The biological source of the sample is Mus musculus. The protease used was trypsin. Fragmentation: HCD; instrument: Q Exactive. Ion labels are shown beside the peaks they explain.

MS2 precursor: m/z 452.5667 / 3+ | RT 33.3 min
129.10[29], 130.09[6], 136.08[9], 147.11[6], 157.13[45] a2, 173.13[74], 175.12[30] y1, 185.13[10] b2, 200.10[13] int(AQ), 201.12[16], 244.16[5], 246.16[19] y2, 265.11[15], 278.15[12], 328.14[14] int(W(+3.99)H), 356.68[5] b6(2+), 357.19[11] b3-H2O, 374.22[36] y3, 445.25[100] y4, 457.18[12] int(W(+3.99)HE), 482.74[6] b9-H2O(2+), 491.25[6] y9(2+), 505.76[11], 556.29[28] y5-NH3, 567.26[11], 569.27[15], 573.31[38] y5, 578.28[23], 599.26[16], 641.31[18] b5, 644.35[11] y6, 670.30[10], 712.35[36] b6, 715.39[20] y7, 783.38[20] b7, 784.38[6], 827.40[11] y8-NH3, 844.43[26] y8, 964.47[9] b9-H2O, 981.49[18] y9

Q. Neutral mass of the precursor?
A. 1354.678 Da, obtained as 3 × (m/z − 1.00728).

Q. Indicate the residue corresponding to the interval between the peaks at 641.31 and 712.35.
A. The residue matching the gap of 71.04 is alanine (A), residue mass 71.04.

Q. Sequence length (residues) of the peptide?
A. It contains 12 residues.

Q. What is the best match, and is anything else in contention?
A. ALW(+3.99)HEAAQAQAR - good, 90%